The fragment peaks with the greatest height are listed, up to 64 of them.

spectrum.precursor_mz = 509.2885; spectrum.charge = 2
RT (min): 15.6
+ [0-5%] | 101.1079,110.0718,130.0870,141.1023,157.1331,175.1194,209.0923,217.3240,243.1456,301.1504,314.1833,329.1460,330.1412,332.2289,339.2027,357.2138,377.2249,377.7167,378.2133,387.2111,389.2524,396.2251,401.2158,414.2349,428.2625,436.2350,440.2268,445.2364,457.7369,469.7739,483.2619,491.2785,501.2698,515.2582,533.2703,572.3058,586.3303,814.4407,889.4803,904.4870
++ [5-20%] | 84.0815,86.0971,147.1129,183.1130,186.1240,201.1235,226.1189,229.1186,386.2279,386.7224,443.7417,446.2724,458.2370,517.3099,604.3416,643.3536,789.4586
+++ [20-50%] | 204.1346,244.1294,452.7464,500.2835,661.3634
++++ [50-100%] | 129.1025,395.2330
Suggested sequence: LDKGSAGGKGK
Assignment confidence: 99%
Competing matches: nothing close
Molecular formula: C42H76N14O15; Calculated mass: 1016.5615 Da; Error: +1.0 ppm; Share of listed intensity explained: 88%; Cleavages seen: 10 of 10; Observed mass: 1016.562 Da
What each peak is:
147.1129  y1+
204.1346  y2+
332.2289  y3+
389.2524  y4+
446.2724  y5+
517.3099  y6+
604.3416  y7+
661.3634  y8+
789.4586  y9+
395.2330  y9++
904.4870  y10+
452.7464  y10++
229.1186  b2+
357.2138  b3+
414.2349  b4+
501.2698  b5+
572.3058  b6+
814.4407  b9+
436.2350  b10++
129.1025  y1-H2O+
130.0870  y1-NH3+
186.1240  y2-H2O+
586.3303  y7-H2O+
643.3536  y8-H2O+
386.2279  y9-H2O++
386.7224  y9-NH3++
443.7417  y10-H2O++
339.2027  b3-H2O+
396.2251  b4-H2O+
483.2619  b5-H2O+
201.1235  a2+
500.2835  precursor-H2O++
243.1456  internal GGK
244.1294  internal DK
301.1504  internal DKG
314.1833  internal AGGK
84.0815  imm. K-NH3
86.0971  imm. L/I
101.1079  imm. K

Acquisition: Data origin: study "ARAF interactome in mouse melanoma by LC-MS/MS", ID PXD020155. Species of origin: Mus musculus. NP40 lysis; anti-ARAF immunoprecipitation with protein-A magnetic beads; on-bead trypsin/LysC digestion; C18 StageTip desalting; nanoLC on a 50 cm C18 column; Q Exactive HF-X, data-dependent top-20 HCD, label-free. The sample: strain: NRAS-mutated mouse melanoma cells; material: cultured melanoma cells; medium: HAM F-12 with 10% fetal bovine serum; extract: anti-ARAF immunoprecipitation, on-bead tryptic digest. Digest: trypsin. Fragmentation: HCD; instrument: Q Exactive HF-X.